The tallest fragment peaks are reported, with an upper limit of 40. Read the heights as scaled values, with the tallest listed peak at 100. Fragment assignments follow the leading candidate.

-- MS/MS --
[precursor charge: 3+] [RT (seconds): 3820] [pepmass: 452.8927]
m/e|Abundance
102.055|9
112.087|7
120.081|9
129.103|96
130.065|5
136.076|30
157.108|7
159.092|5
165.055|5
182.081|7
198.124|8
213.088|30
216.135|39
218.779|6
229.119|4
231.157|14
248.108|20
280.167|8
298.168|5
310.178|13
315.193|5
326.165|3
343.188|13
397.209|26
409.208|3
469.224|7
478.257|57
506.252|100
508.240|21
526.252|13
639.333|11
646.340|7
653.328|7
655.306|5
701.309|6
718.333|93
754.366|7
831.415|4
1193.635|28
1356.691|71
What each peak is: 182.081 = y(1)+, 310.178 = y(2)+, 397.209 = y(3)+, 526.252 = y(4)+, 639.333 = y(5)+, 754.366 = y(6)+, 343.188 = b(2)+, 506.252 = b(3)+, 718.333 = b(5)+, 831.415 = b(6)+, 508.240 = y(4)-H2O+, 326.165 = b(2)-NH3+, 701.309 = b(5)-NH3+, 315.193 = a(2)+, 478.257 = a(3)+, 198.124 = internal SK-H2O, 213.088 = internal PD, 216.135 = internal SK, 229.119 = internal DL, 102.055 = E immonium, 112.087 = R-NH3 immonium, 136.076 = Y immonium, 159.092 = W immonium
Peptide call: RWYPDLESKY
ID confidence: 99%
Other possibilities: none
Mods: none
Molecular formula: C64H89N15O18
Monoisotopic mass: 1355.6510 Da
Mass error: +3.9 ppm
Intensity explained: 63%
Bonds covered: 8 of 9
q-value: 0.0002
Source protein: Zinc finger protein 780B (ZNF780B, Q9Y6R6)
Organism: Homo sapiens

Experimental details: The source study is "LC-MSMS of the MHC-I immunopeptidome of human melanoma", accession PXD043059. The sample is from Homo sapiens. The peptides were not produced by a protease digestion step. Acquisition was done on orbitrap.